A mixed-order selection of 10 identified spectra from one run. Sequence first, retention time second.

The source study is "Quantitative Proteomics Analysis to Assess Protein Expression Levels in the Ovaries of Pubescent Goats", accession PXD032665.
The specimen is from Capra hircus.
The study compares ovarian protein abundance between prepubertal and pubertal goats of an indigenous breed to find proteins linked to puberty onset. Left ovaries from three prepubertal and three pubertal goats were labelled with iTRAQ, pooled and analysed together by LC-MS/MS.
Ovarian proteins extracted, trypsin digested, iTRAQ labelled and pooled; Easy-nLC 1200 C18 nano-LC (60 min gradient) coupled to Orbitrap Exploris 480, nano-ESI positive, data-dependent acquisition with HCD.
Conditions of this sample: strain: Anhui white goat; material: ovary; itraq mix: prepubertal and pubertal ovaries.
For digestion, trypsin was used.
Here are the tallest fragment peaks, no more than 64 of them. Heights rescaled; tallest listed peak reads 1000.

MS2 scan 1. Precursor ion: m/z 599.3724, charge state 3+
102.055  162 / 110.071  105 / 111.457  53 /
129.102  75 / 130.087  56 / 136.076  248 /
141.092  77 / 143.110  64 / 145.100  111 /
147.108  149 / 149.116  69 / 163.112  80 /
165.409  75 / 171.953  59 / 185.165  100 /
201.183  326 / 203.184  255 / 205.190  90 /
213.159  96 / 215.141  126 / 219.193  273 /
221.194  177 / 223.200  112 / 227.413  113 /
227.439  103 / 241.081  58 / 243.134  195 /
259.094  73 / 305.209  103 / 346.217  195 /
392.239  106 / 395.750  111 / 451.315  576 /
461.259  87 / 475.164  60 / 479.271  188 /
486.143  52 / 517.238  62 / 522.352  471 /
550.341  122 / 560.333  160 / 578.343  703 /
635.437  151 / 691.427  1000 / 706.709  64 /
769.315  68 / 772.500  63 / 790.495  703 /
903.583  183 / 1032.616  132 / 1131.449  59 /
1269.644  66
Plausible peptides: {"[iTRAQ8plex]-SSVLVIEELAK[iTRAQ8plex]": 0.99}
Peak assignments: y1 = 451.315, y2 = 522.352, y3 = 635.437, b1 = 392.239, b2 = 479.271, b3 = 578.343, b4 = 691.427, b5 = 790.495, b6 = 903.583, b7 = 1032.616, b2-H2O = 461.259, b3-H2O = 560.333, a3 = 550.341, internal VL-CO = 185.165, internal VL = 213.159, internal IE = 243.134, immonium E = 102.055, cleaved tag = 305.209
Elution time: 52.4 minutes

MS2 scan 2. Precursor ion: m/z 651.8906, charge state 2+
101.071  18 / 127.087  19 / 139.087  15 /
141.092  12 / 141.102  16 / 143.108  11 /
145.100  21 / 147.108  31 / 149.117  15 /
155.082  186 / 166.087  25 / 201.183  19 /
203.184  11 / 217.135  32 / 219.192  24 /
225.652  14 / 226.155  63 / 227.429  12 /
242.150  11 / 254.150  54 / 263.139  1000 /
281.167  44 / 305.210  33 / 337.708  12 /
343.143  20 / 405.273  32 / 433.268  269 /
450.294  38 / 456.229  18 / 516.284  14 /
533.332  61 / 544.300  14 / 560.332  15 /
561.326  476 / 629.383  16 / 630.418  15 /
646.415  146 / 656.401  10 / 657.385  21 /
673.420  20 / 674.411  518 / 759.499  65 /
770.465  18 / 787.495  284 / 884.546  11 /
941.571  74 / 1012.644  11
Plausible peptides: {"[iTRAQ8plex]-QQLIPGVPF": 0.99}
Peak assignments: y1 = 166.087, y2 = 263.139, y5 = 516.284, b1 = 433.268, b2 = 561.326, b3 = 674.411, b4 = 787.495, b5 = 884.546, b6 = 941.571, b2-NH3 = 544.300, b3-H2O = 656.401, b3-NH3 = 657.385, b4-NH3 = 770.465, a1 = 405.273, a2 = 533.332, a3 = 646.415, a4 = 759.499, internal PG-CO = 127.087, internal PG = 155.082, internal QL = 242.150, internal PGV = 254.150, immonium Q = 101.071, cleaved tag = 305.210
Elution time: 57.7 minutes

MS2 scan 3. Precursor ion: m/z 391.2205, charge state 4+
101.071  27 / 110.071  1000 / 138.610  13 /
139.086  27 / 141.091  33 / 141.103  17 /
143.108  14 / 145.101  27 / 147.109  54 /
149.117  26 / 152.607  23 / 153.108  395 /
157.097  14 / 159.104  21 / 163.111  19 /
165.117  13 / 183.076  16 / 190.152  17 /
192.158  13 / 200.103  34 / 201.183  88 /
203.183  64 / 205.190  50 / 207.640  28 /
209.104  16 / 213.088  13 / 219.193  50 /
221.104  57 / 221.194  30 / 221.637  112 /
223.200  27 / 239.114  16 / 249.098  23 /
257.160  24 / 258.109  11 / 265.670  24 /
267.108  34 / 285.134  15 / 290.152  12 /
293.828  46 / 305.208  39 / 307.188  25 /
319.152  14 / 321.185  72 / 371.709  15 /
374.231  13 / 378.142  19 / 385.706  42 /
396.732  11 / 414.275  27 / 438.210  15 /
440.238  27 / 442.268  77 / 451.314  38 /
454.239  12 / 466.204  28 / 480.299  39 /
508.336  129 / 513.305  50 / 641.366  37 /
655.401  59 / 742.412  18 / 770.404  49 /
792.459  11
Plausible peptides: {"[iTRAQ8plex]-HAQEHFGK[iTRAQ8plex]": 0.99}
Peak assignments: y1 = 451.314, y2 = 508.336, y3 = 655.401, y4 = 792.459, y4^2+ = 396.732, b1 = 442.268, b1^2+ = 221.637, b2 = 513.305, b2^2+ = 257.160, b3 = 641.366, b3^2+ = 321.185, b4 = 770.404, b4^2+ = 385.706, b5^2+ = 454.239, a1 = 414.275, a4 = 742.412, internal AQ = 200.103, internal EH-CO = 239.114, internal EH-H2O = 249.098, internal QE = 258.109, internal EH = 267.108, internal HF = 285.134, internal AQEH = 466.204, immonium Q = 101.071, immonium H = 110.071, cleaved tag = 305.208
Elution time: 20.1 minutes

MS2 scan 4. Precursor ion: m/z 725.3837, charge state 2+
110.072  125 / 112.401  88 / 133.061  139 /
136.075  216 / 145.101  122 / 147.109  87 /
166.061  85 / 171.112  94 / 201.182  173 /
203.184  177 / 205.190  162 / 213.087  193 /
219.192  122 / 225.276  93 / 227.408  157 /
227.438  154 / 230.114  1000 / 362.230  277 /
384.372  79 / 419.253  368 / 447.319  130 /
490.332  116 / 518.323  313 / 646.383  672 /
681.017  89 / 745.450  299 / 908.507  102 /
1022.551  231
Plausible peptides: {"[iTRAQ8plex]-NVQVYNPTPN": 0.99}
Peak assignments: y1 = 133.061, y2 = 230.114, b1 = 419.253, b2 = 518.323, b3 = 646.383, b4 = 745.450, b5 = 908.507, b6 = 1022.551, y2-NH3 = 213.087, a2 = 490.332, immonium Y = 136.075
Elution time: 33.9 minutes

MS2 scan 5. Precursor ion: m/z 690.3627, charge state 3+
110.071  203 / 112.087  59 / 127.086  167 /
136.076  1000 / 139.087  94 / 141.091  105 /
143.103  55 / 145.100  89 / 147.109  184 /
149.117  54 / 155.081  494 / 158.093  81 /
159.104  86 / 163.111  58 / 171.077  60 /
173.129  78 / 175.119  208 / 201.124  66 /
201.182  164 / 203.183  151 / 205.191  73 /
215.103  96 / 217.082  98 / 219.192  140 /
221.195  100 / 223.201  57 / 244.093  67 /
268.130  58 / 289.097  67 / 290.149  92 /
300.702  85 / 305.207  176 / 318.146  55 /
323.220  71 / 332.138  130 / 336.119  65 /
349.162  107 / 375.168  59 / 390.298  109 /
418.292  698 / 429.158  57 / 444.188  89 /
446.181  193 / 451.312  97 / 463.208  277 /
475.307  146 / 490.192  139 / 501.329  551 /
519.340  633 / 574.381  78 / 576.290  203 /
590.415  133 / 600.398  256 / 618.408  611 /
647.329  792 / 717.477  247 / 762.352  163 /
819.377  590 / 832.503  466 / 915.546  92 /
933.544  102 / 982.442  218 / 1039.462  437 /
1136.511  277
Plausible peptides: {"[iTRAQ8plex]-LTVVDTPGYGDAINC[Propionamide]R": 0.90}
Peak assignments: y1 = 175.119, y2 = 349.162, y3 = 463.208, y4 = 576.290, y5 = 647.329, y6 = 762.352, y7 = 819.377, y8 = 982.442, y9 = 1039.462, y10 = 1136.511, b1 = 418.292, b2 = 519.340, b3 = 618.408, b4 = 717.477, b5 = 832.503, b6 = 933.544, y1-NH3 = 158.093, y2-NH3 = 332.138, y3-NH3 = 446.181, b2-H2O = 501.329, b3-H2O = 600.398, b6-H2O = 915.546, a1 = 390.298, a3 = 590.415, internal PG-CO = 127.086, internal PG = 155.081, internal TV-CO = 173.129, internal TV = 201.124, internal VD = 215.103, internal DT = 217.082, internal GDA = 244.093, internal NC[Propionamide] = 289.097, internal PGY = 318.146, internal YGD = 336.119, internal PGYGD = 490.192, immonium R-NH3 = 112.087, immonium Y = 136.076
Elution time: 43.4 minutes

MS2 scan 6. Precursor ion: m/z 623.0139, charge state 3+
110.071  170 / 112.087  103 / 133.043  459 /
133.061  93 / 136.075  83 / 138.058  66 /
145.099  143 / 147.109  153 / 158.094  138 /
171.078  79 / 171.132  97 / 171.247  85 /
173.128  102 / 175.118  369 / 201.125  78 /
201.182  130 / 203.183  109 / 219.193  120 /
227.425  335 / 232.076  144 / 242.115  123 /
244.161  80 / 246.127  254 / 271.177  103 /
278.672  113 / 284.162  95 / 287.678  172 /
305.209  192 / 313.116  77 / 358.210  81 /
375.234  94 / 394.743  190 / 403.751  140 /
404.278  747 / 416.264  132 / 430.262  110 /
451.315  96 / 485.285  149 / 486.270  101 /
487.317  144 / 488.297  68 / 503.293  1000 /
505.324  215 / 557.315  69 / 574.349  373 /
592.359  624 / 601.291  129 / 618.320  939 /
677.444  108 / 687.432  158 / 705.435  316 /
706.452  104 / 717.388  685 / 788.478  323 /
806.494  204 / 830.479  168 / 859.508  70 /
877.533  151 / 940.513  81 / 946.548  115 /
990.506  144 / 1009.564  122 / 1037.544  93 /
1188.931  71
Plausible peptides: {"[iTRAQ8plex]-VTSLTAC[Carbamidomethyl]LVN[Deamidated]QSLR": 0.99}
Peak assignments: y1 = 175.118, y3 = 375.234, y4 = 503.293, y5 = 618.320, y6 = 717.388, y7 = 830.479, y8 = 990.506, b1 = 404.278, b2 = 505.324, b3 = 592.359, b4 = 705.435, b5 = 806.494, b6 = 877.533, b7 = 1037.544, y1-NH3 = 158.094, y2-NH3 = 271.177, y3-NH3 = 358.210, y4-H2O = 485.285, y4-NH3 = 486.270, y5-NH3 = 601.291, b2-H2O = 487.317, b3-H2O = 574.349, b4-H2O = 687.432, b5-H2O = 788.478, b6-H2O = 859.508, a4 = 677.444, a7 = 1009.564, internal AC[Carbamidomethyl] = 232.076, immonium R-NH3 = 112.087, immonium C(cam) = 133.043, cleaved tag = 305.209
Elution time: 49.8 minutes

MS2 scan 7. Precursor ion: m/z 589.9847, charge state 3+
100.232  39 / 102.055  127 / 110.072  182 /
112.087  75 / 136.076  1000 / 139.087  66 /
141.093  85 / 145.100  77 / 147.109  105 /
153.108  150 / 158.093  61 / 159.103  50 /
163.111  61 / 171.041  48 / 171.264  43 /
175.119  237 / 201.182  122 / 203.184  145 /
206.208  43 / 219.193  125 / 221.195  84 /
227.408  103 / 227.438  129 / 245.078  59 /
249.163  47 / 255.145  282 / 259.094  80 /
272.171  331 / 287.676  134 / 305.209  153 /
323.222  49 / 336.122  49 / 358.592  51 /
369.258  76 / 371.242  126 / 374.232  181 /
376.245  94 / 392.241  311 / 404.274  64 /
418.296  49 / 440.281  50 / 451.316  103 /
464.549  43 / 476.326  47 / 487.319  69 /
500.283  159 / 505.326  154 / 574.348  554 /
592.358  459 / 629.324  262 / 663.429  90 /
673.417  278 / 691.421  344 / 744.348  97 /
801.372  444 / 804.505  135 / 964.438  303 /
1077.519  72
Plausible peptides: {"[iTRAQ8plex]-SISVLYGDEEVPR": 0.99}
Peak assignments: y1 = 175.119, y2 = 272.171, y3 = 371.242, y4 = 500.283, y5 = 629.324, y6 = 744.348, y7 = 801.372, y8 = 964.438, y9 = 1077.519, b1 = 392.241, b2 = 505.326, b3 = 592.358, b4 = 691.421, b5 = 804.505, y1-NH3 = 158.093, y2-NH3 = 255.145, b2-H2O = 487.319, b3-H2O = 574.348, b4-H2O = 673.417, a4 = 663.429, internal DE = 245.078, internal EE = 259.094, immonium E = 102.055, immonium R-NH3 = 112.087, immonium Y = 136.076, cleaved tag = 305.209
Elution time: 43.8 minutes

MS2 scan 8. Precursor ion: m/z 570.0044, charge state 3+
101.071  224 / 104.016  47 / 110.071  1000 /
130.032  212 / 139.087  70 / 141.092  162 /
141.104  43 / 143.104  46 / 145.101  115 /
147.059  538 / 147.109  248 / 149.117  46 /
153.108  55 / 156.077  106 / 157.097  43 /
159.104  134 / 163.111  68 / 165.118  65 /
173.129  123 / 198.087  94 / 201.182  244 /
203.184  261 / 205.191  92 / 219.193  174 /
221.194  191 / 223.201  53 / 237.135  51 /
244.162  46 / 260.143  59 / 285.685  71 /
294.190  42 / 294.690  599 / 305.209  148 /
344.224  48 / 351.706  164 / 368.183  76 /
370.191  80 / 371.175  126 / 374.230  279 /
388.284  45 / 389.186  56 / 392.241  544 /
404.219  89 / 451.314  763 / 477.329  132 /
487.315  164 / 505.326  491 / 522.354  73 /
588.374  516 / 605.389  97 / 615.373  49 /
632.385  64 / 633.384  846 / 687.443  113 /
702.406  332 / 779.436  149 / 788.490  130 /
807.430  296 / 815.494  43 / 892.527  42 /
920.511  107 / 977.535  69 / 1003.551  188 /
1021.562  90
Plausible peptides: {"[iTRAQ8plex]-SIQC[Propionamide]LTVHK[iTRAQ8plex]": 0.90}
Peak assignments: y1 = 451.314, y2 = 588.374, y2^2+ = 294.690, y3 = 687.443, y3^2+ = 344.224, y4 = 788.490, b1 = 392.241, b2 = 505.326, b3 = 633.384, b4 = 807.430, b5 = 920.511, b6 = 1021.562, b2-H2O = 487.315, b3-H2O = 615.373, b6-H2O = 1003.551, a2 = 477.329, a3 = 605.389, a4 = 779.436, internal VH = 237.135, internal C[Propionamide]LT-H2O = 371.175, internal C[Propionamide]LT = 389.186, immonium Q = 101.071, immonium H = 110.071, cleaved tag = 305.209
Elution time: 33.5 minutes

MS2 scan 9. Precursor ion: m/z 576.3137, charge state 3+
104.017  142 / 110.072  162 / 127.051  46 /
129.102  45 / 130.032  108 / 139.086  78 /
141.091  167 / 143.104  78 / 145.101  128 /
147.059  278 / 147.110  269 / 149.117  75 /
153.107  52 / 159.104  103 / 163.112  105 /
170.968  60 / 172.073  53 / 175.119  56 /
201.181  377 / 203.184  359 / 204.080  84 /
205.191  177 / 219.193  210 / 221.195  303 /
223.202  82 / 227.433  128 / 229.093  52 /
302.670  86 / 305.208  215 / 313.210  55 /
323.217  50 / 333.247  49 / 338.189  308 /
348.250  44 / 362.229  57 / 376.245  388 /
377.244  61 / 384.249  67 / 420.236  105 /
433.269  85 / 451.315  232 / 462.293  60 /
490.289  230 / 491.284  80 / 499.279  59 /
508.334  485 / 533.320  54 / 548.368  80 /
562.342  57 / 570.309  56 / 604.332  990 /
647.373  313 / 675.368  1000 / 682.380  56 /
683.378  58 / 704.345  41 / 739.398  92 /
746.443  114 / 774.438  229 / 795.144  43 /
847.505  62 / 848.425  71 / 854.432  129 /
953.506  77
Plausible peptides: {"[iTRAQ8plex]-AGGNAVVDGC[Propionamide]GK[iTRAQ8plex]": 0.90}
Peak assignments: y1 = 451.315, y2 = 508.334, y3 = 682.380, y4 = 739.398, y5 = 854.432, y6 = 953.506, b1 = 376.245, b2 = 433.269, b3 = 490.289, b4 = 604.332, b5 = 675.368, b6 = 774.438, a1 = 348.250, a3 = 462.293, a5 = 647.373, a6 = 746.443, precursor-H2O^3+ = 570.309, internal GGN = 229.093
Elution time: 26.1 minutes

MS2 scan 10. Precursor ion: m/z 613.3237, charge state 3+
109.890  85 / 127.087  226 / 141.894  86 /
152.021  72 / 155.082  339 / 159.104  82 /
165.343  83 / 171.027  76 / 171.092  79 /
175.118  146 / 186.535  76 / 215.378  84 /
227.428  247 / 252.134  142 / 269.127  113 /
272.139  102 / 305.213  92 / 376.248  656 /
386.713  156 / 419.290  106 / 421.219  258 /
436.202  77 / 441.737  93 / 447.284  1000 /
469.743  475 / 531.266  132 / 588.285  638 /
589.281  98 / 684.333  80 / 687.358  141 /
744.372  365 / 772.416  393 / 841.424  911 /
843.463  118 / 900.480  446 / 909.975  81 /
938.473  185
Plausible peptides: {"[iTRAQ8plex]-AAPGGGGAGPPGVGGGGAGGR": 0.99}
Peak assignments: y1 = 175.118, y7 = 531.266, y8 = 588.285, y9 = 687.358, y10 = 744.372, y11 = 841.424, y11^2+ = 421.219, y12 = 938.473, y12^2+ = 469.743, b1 = 376.248, b2 = 447.284, b7 = 772.416, b8 = 843.463, b9 = 900.480, y3-NH3 = 272.139, a2 = 419.290, internal PG-CO = 127.087, internal PG = 155.082, internal GPP = 252.134, cleaved tag = 305.213
Elution time: 26.1 minutes